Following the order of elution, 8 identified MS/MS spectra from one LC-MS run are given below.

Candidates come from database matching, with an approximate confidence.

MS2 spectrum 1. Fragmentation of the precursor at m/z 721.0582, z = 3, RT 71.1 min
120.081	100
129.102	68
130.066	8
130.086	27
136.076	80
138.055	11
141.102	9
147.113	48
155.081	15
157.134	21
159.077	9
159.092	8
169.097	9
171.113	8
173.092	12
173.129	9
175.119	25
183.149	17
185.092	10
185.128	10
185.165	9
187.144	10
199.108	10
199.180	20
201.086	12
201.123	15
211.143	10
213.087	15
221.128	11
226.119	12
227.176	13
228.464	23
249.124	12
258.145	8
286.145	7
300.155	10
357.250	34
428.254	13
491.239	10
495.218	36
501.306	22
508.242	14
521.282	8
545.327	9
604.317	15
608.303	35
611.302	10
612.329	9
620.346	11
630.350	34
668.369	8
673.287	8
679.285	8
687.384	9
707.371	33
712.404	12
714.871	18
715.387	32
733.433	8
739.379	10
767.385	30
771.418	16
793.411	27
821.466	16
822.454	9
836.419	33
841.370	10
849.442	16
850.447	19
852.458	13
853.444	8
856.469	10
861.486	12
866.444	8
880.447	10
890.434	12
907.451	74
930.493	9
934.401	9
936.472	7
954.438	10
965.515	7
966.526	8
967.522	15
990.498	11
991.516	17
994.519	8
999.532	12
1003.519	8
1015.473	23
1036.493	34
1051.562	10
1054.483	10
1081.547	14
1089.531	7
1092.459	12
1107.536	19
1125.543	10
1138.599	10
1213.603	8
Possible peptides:
1) RANRLLNNAFEELVAFQR (very likely)
Peak labels: [(120.081, "imm. F"), (715.387, "prec-NH3^3"), (767.385, "y(13)-NH3^2"), (175.119, "y(1)"), (714.871, "b(12)^2"), (991.516, "y(8)"), (771.418, "b(13)^2"), (821.466, "b(7)-NH3"), (967.522, "y(16)^2"), (620.346, "y(5)"), (1138.599, "y(9)"), (856.469, "b(15)^2"), (994.519, "y(17)-NH3^2"), (521.282, "y(4)"), (733.433, "y(6)")]

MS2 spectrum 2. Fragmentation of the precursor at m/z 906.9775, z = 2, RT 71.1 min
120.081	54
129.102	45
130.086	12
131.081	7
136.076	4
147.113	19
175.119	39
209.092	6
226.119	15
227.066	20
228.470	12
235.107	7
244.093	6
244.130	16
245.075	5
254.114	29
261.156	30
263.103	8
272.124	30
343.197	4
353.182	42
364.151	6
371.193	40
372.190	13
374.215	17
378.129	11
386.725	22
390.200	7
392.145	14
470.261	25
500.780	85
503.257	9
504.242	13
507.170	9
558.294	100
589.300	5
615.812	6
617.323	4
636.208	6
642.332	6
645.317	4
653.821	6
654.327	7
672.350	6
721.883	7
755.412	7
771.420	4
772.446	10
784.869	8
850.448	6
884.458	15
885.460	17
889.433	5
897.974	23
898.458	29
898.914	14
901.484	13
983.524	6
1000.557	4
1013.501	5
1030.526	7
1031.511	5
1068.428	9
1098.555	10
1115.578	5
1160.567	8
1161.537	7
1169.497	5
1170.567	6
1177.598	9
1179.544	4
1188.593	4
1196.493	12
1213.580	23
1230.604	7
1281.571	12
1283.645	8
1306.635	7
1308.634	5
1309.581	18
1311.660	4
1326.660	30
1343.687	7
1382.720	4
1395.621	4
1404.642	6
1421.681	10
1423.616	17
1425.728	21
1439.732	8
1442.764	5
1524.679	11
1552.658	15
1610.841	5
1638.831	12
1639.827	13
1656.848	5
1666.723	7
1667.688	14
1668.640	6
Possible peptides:
1) [+42.0106]-AGTVVLDDVELREAQR (near certain)
Peak labels: [(558.294, "y(9)^2"), (500.780, "y(8)^2"), (353.182, "b(4)-H2O"), (371.193, "b(4)"), (175.119, "y(1)"), (272.124, "b(3)"), (1326.660, "y(11)-NH3"), (898.458, "prec-NH3^2"), (254.114, "b(3)-H2O"), (470.261, "b(5)"), (897.974, "prec-H2O^2"), (1213.580, "y(10)-NH3"), (1425.728, "y(12)-NH3"), (885.460, "y(7)-NH3+i"), (374.215, "y(3)"), (244.130, "a(3)"), (884.458, "y(7)-NH3"), (1639.827, "b(15)+i"), (901.484, "y(7)"), (1638.831, "b(15)"), (772.446, "y(6)"), (1098.555, "y(9)-NH3"), (503.257, "y(4)"), (1439.732, "b(13)"), (721.883, "y(12)^2"), (755.412, "y(6)-NH3"), (1343.687, "y(11)"), (1230.604, "y(10)"), (642.332, "y(5)-NH3"), (672.350, "y(11)^2"), (983.524, "y(8)-NH3"), (615.812, "y(10)^2"), (850.448, "y(15)^2"), (1610.841, "a(15)"), (1442.764, "y(12)"), (1115.578, "y(9)"), (771.420, "y(13)^2"), (343.197, "a(4)"), (1000.557, "y(8)")]

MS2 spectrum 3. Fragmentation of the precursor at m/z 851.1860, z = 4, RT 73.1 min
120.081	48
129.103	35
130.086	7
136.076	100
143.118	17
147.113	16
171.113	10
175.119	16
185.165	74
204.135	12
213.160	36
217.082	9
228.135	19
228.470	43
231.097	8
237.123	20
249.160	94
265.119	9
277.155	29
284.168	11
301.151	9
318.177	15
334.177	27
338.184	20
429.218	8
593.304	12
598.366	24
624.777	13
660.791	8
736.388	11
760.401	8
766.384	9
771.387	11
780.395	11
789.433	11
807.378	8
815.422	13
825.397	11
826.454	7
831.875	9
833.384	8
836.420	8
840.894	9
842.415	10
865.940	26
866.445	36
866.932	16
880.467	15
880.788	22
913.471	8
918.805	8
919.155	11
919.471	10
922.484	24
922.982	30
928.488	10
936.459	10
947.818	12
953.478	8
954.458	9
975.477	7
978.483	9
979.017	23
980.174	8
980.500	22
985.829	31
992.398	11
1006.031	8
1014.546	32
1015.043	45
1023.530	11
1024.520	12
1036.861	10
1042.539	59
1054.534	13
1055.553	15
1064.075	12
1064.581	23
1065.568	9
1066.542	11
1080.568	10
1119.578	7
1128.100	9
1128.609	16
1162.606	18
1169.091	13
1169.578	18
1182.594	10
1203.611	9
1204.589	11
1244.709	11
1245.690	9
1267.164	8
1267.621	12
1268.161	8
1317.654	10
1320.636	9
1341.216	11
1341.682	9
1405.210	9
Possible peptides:
1) YLGINSDGLVVGRSDAIGPREQWEPVFQNGK (very likely)
Peak labels: [(136.076, "imm. Y"), (249.160, "a(2)"), (1042.539, "y(29)^3"), (120.081, "imm. F"), (129.103, "y(1)-H2O"), (985.829, "y(27)^3"), (277.155, "b(2)"), (334.177, "b(3)"), (147.113, "y(1)"), (880.467, "y(24)^3"), (318.177, "y(3)"), (204.135, "y(2)"), (947.818, "y(26)^3"), (593.304, "y(5)"), (1023.530, "y(28)^3"), (789.433, "y(7)"), (928.488, "y(16)^2"), (919.471, "y(16)-H2O^2"), (1405.210, "b(26)^2"), (301.151, "y(3)-NH3"), (836.420, "y(14)^2"), (429.218, "y(4)-NH3"), (918.805, "y(25)^3"), (130.086, "y(1)-NH3")]

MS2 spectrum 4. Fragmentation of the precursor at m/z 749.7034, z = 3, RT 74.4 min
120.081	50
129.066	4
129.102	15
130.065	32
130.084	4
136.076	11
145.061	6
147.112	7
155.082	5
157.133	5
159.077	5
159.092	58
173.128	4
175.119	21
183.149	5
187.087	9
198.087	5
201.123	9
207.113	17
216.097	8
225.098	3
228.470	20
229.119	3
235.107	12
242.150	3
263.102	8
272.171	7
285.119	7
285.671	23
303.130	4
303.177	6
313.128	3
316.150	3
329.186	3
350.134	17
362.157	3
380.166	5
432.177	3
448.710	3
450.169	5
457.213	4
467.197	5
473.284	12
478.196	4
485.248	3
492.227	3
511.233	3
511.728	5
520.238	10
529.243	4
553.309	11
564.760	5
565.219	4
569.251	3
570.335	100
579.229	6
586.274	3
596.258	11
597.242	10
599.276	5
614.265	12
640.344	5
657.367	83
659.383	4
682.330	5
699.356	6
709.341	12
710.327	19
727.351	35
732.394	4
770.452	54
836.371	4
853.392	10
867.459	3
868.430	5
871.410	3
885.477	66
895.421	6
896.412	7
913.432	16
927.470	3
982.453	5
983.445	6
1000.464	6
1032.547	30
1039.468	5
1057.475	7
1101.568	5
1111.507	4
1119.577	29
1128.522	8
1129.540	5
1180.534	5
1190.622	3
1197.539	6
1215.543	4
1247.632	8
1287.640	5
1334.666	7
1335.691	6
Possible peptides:
1) QNHSFIWSGASFDLSPGLQR (near certain)
Peak labels: [(570.335, "y(5)"), (657.367, "y(6)"), (885.477, "y(8)"), (159.092, "imm. W"), (770.452, "y(7)"), (120.081, "imm. F"), (727.351, "b(6)"), (1032.547, "y(9)"), (1119.577, "y(10)"), (285.671, "y(5)^2"), (175.119, "y(1)"), (710.327, "b(6)-NH3"), (207.113, "int SF-CO"), (350.134, "int SFD"), (913.432, "b(7)"), (473.284, "y(4)"), (614.265, "b(5)"), (709.341, "b(6)-H2O"), (235.107, "int SF"), (596.258, "b(5)-H2O"), (553.309, "y(5)-NH3"), (520.238, "b(9)-H2O^2"), (597.242, "b(5)-NH3"), (201.123, "int LS"), (1247.632, "y(12)"), (1128.522, "b(10)"), (263.102, "int FD"), (216.097, "int SGA"), (1334.666, "y(13)"), (1057.475, "b(9)"), (896.412, "b(7)-NH3"), (1197.539, "b(11)-H2O"), (1000.464, "b(8)"), (895.421, "b(7)-H2O"), (303.177, "y(2)"), (983.445, "b(8)-NH3"), (699.356, "a(6)"), (145.061, "int SG"), (599.276, "b(11)-H2O^2"), (450.169, "b(4)-NH3"), (1039.468, "b(9)-H2O"), (1101.568, "y(10)-H2O"), (198.087, "int SGA-H2O"), (380.166, "b(3)"), (155.082, "int PG"), (564.760, "b(10)^2"), (159.077, "int AS"), (982.453, "b(8)-H2O"), (467.197, "b(4)"), (640.344, "y(6)-NH3"), (457.213, "b(7)^2"), (303.130, "int SGAS"), (1215.543, "b(11)"), (129.066, "int GA"), (529.243, "b(9)^2"), (173.128, "int LS-CO"), (1111.507, "b(10)-NH3"), (1190.622, "y(11)"), (492.227, "b(8)-NH3^2"), (867.459, "y(8)-H2O"), (242.150, "int LQ"), (362.157, "b(3)-H2O"), (586.274, "a(5)"), (229.119, "int DL"), (316.150, "int DLS"), (329.186, "y(6)^2"), (448.710, "b(7)-NH3^2"), (225.098, "b(2)-H2O"), (485.248, "int HSFI")]

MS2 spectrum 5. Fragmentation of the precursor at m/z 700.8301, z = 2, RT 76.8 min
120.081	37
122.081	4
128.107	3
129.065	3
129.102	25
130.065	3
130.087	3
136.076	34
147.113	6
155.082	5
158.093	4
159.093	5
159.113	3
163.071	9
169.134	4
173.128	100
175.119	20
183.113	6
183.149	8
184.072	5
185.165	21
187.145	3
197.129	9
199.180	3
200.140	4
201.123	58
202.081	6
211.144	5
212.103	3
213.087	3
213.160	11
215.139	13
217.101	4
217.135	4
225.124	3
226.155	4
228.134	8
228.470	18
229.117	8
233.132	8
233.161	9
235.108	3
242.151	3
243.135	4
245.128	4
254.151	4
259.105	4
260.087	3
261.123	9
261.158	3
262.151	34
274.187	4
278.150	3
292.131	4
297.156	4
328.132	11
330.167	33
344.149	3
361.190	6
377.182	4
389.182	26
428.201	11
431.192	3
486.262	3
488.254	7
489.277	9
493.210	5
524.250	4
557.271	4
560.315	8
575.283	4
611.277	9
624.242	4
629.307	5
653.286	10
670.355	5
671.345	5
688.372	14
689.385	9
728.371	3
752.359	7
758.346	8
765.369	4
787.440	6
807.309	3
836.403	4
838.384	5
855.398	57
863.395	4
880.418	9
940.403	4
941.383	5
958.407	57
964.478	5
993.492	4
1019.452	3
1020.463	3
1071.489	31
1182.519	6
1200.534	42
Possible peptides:
1) TVEICPFSFDSR (near certain)
Peak labels: [(173.128, "a(2)"), (201.123, "b(2)"), (958.407, "y(8)"), (855.398, "y(7)"), (1200.534, "y(10)"), (120.081, "imm. F"), (262.151, "y(2)"), (330.167, "b(3)"), (1071.489, "y(9)"), (175.119, "y(1)"), (215.139, "int EI-CO"), (428.201, "y(7)^2"), (611.277, "y(5)"), (758.346, "y(6)"), (229.117, "int VE"), (1182.519, "y(10)-H2O"), (183.113, "b(2)-H2O"), (941.383, "y(8)-NH3"), (217.135, "int PF-CO"), (245.128, "int PF"), (158.093, "y(1)-NH3"), (524.250, "y(4)"), (940.403, "y(8)-H2O"), (243.135, "int EI"), (217.101, "int IC"), (225.124, "int EI-H2O"), (235.108, "int FS")]

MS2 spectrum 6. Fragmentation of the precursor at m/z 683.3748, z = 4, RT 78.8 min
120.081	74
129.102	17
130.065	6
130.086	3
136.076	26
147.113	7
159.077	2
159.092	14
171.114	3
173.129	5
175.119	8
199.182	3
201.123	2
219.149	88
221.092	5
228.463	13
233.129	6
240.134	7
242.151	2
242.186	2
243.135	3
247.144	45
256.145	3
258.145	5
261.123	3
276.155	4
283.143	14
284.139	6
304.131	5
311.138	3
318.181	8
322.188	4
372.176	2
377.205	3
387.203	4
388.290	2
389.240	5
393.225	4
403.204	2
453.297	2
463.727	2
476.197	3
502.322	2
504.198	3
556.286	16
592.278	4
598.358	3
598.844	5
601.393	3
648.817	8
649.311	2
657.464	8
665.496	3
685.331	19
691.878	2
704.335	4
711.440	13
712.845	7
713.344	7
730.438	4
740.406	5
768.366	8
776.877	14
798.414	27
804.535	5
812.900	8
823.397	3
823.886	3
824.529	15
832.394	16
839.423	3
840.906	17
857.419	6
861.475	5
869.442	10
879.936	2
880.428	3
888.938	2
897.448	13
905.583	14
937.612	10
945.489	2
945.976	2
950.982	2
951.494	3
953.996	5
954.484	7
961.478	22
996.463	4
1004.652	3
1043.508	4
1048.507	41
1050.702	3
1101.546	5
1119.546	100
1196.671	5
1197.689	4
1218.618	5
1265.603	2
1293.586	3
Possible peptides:
1) KGLLGELILLQQQIQEHEEEARR (near certain)
Peak labels: [(840.906, "y(13)^2"), (832.394, "y(13)-NH3^2"), (824.529, "b(8)"), (776.877, "y(12)^2"), (711.440, "b(7)"), (897.448, "y(14)^2"), (937.612, "b(9)"), (768.366, "y(12)-NH3^2"), (175.119, "y(1)"), (648.817, "y(10)^2"), (713.344, "y(11)^2+i"), (712.845, "y(11)^2"), (953.996, "y(15)^2"), (704.335, "y(11)-NH3^2"), (592.278, "y(9)^2"), (598.358, "b(6)"), (1050.702, "b(10)"), (888.938, "y(14)-NH3^2"), (945.489, "y(15)-NH3^2"), (463.727, "y(7)^2")]
Likely also present: FVASYLEYAFR (2+), giving b(2) 247.144, b(3) 318.181, y(2) 322.188, y(3) 393.225, y(4) 556.286, y(5) 685.331, y(6) 798.414, y(7) 961.478, y(8) 1048.507, y(9) 1119.546, y(10) 1218.618

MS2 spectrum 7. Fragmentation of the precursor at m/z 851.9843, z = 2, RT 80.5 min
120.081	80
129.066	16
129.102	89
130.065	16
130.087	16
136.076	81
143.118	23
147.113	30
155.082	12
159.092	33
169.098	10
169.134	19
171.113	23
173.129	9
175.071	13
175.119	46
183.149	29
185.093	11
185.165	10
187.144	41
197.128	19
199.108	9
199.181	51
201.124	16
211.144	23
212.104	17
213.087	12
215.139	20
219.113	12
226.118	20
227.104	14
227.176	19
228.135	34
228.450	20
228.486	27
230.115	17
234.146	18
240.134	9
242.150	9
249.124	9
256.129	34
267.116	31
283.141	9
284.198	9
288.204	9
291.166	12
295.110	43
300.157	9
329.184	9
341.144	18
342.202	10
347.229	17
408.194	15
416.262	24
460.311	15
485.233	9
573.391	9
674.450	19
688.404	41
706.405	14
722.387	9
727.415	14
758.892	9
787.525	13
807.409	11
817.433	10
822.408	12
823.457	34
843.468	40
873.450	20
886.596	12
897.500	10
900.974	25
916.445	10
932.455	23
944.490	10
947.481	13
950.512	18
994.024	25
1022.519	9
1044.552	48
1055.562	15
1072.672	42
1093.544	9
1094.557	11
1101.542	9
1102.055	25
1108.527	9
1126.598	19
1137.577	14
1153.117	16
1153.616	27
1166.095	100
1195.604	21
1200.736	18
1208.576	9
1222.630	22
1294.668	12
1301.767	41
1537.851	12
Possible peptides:
1) SSVQTQGEVITLLLSK (near certain)
Peak labels: [(129.102, "y(1)-H2O"), (1072.672, "y(10)"), (1301.767, "y(12)"), (843.468, "prec-NH3^2"), (256.129, "b(3)-H2O"), (147.113, "y(1)"), (674.450, "y(6)"), (234.146, "y(2)"), (1200.736, "y(11)"), (347.229, "y(3)"), (130.087, "y(1)-NH3"), (460.311, "y(4)"), (706.405, "y(13)-H2O^2"), (787.525, "y(7)"), (175.071, "b(2)"), (886.596, "y(8)"), (916.445, "b(9)"), (485.233, "b(5)-H2O"), (573.391, "y(5)")]

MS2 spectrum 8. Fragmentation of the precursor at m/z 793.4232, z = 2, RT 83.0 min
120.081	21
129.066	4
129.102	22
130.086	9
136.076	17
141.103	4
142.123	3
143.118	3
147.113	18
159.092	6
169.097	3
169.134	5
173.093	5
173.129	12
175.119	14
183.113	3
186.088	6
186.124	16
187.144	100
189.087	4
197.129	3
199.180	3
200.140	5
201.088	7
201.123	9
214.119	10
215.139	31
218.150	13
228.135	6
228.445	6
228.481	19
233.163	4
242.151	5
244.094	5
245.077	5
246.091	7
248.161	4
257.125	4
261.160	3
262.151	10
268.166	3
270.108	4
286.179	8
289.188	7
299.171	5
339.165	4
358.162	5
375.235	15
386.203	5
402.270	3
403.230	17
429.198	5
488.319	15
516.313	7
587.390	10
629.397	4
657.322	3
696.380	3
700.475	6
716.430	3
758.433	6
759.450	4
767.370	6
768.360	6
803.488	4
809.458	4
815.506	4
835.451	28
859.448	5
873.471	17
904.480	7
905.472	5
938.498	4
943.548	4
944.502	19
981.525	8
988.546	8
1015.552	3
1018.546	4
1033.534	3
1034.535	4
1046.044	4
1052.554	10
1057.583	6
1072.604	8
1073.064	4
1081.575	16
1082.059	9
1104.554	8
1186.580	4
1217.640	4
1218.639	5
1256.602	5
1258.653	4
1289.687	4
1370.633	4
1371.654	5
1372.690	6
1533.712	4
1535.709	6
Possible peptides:
1) NVNWEQVIQQVTK (very likely)
Peak labels: [(129.102, "y(1)-H2O"), (147.113, "y(1)"), (186.124, "a(2)"), (214.119, "b(2)"), (130.086, "y(1)-NH3"), (1072.604, "y(9)"), (159.092, "imm. W"), (943.548, "y(8)"), (248.161, "y(2)"), (815.506, "y(7)"), (716.430, "y(6)")]

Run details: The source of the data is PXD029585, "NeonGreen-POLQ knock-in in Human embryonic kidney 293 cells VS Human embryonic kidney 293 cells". The sample was prepared from Homo sapiens. The sample: strain: HEK-293T; material: nuclear extract; extract: mNeonGreen-Trap immunoprecipitation. Protease for the digest: trypsin. Fragmentation: HCD; instrument: Orbitrap Exploris 480.